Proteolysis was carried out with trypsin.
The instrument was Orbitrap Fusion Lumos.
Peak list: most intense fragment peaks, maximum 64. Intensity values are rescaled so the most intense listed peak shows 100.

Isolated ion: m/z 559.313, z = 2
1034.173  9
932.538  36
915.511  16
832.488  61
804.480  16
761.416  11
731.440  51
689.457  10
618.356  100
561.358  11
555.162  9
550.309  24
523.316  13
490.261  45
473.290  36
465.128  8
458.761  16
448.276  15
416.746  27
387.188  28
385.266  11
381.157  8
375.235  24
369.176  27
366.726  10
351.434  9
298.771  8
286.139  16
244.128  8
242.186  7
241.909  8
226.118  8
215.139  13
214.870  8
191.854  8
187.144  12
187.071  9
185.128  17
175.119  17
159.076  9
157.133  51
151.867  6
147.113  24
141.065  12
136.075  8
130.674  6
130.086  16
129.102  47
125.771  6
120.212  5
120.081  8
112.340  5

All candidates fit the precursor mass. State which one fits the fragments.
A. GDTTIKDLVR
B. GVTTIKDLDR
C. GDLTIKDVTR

C
Tally of matched b and y ions: 2 for A, 1 for B and 10 for C.

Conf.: secure, 99%
Explained peaks: 618.356 [y5], 832.488 [y7], 731.440 [y6], 490.261 [y4], 473.290 [y8^2], 387.188 [b4], 369.176 [b4-H2O], 416.746 [y7^2], 550.309 [p-H2O^2], 375.235 [y3], 175.119 [y1], 286.139 [b3], 215.139 [internal LT], 187.144 [internal LT-CO], 244.128 [internal KD], 242.186 [internal IK]
Looks chimeric with: AIQDKITSLK/2 at m/z 558.83, with 147.113 [y1], 185.128 [b2], 448.276 [y4], 561.358 [y5], 689.457 [y6], 804.480 [y7], 932.538 [y8]